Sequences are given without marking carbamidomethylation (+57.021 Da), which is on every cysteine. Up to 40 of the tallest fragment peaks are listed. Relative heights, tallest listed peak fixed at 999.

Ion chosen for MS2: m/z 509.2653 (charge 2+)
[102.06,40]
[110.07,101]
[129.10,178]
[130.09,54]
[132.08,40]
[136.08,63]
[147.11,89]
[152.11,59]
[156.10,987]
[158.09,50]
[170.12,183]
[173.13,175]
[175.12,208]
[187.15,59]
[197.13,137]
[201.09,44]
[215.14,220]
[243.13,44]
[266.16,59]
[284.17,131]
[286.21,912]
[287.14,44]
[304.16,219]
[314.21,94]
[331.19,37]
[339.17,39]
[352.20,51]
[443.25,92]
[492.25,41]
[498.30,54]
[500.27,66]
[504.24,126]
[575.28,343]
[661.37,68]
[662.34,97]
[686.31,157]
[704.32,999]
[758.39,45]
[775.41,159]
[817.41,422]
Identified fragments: 175.12 -> y1 +R, 304.16 -> y2 +E, 504.24 -> y4 +AE, 575.28 -> y5 +A, 704.32 -> y6 +E, 817.41 -> y7 +L, 314.21 -> b2 +K[+72.0211]L, 443.25 -> b3 +E, 158.09 -> y1-NH3, 287.14 -> y2-NH3, 686.31 -> y6-H2O, 173.13 -> a1, 286.21 -> a2, 201.09 -> EA internal, 215.14 -> LE-CO internal, 243.13 -> LE internal, 102.06 -> immonium E
Best hit: K[+72.0211]LEAAEER, 0.90
Modifications: lactylation on K1; Calculated monoisotopic mass: 1016.5138 Da; Precursor error: +2.2 ppm; Bonds covered: 6 of 7; Observed mass: 1016.516 Da

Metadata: Sample origin: Mus musculus. The protein sample was treated with trypsin for digestion. Measured on Q Exactive Plus (HCD).